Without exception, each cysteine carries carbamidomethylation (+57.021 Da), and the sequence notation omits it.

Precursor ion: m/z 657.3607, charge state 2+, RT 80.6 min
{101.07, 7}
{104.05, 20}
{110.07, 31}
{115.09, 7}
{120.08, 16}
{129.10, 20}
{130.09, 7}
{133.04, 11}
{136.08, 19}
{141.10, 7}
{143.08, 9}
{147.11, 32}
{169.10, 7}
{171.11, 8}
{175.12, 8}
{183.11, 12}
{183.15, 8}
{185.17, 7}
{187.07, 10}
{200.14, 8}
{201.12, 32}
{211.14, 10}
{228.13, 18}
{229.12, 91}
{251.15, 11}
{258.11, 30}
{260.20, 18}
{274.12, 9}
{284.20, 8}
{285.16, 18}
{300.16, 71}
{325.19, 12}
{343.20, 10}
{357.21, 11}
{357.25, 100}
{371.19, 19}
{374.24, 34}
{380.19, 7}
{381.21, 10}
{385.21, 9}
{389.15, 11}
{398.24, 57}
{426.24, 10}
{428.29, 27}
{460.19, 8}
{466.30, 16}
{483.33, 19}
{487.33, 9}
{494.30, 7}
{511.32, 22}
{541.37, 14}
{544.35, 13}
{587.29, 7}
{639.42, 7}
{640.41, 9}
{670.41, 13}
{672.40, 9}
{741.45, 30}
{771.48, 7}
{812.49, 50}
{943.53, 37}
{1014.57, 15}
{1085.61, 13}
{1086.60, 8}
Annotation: 147.11 y1, 260.20 y2, 357.25 y3, 428.29 y4, 541.37 y5, 670.41 y6, 741.45 y7, 812.49 y8, 943.53 y9, 1014.57 y10, 1085.61 y11, 229.12 b2, 300.16 b3, 371.19 b4, 129.10 y1-H2O, 130.09 y1-NH3, 201.12 a2, 343.20 a4, 115.09 internal AA-CO, 141.10 internal AP-CO, 143.08 internal AA, 169.10 internal AP, 183.15 internal PL-CO, 187.07 internal DA, 211.14 internal PL, 258.11 internal DAA, 274.12 internal AAM, 385.21 internal AAEL, 389.15 internal DAAM, 104.05 imm(M)
Candidate: LDAAMAAELAPLK
Confidence: near certain
Modifications: none
Monoisotopic mass: 1312.7061 Da
Precursor error: +0.6 ppm
Explained intensity: 61%
Protein: DNA repair protein RecN (Pden_4484, A1BAK4)
Species: Paracoccus denitrificans
Observed mass: 1312.707 Da
Order not fixed by the main ion series: L1-D2

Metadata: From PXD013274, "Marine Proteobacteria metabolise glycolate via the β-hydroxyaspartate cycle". Sample from Paracoccus denitrificans PD1222. Recorded for this sample: strain: PD1222; material: cells; time: mid-exponential phase; extract: SDS lysate, tryptic peptides (SP3). Proteolysis: trypsin. Source instrument: Q Exactive.